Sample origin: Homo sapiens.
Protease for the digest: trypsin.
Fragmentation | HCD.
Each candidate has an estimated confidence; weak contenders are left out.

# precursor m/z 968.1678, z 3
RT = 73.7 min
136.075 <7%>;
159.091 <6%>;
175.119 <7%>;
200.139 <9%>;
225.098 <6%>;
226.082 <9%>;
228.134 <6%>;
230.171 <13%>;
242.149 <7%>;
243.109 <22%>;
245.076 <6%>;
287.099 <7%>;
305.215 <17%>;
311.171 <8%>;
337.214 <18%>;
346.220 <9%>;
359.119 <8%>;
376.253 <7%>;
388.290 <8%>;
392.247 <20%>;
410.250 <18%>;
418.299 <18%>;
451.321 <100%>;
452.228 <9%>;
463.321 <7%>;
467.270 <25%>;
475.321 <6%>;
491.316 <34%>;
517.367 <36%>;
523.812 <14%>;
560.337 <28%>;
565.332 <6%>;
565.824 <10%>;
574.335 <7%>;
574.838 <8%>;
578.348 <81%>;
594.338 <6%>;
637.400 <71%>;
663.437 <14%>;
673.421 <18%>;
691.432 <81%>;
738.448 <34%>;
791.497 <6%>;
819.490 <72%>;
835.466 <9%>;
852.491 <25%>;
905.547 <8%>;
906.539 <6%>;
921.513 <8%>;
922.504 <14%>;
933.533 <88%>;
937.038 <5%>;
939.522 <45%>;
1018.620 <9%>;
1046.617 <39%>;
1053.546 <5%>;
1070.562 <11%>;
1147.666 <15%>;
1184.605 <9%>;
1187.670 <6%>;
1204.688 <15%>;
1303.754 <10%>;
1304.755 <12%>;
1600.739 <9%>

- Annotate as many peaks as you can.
  451.321  y1 +K[TMTpro]
637.400  y2 +W
738.448  y3 +T
852.491  y4 +N
939.522  y5 +S
1070.562  y6 +M
1184.605  y7 +N
392.247  b1 +[TMTpro]-S
491.316  b2 +V
578.348  b3 +S
691.432  b4 +I
819.490  b5 +Q
933.533  b6 +N
1046.617  b7 +I
1147.666  b8 +T
1204.688  b9 +G
1303.754  b10 +V
835.466  y4-NH3
921.513  y5-H2O
922.504  y5-NH3
1053.546  y6-NH3
560.337  b3-H2O
673.421  b4-H2O
1187.670  b9-NH3
463.321  a2
663.437  a4
791.497  a5
1018.620  a7
200.139  NI-CO internal
228.134  NI internal
242.149  IQ internal
243.109  QN internal
245.076  DE internal
287.099  GND internal
359.119  NDE internal
159.091  Imm-W
305.215  whole tag
1304.755  b10+i

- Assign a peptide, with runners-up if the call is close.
  [TMTpro]-SVSIQNITGVGNDENMSNTWK[TMTpro]
Est. probability: 99%
Could also be: none close

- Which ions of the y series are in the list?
  y1, y2, y3, y4, y5, y6 and y7.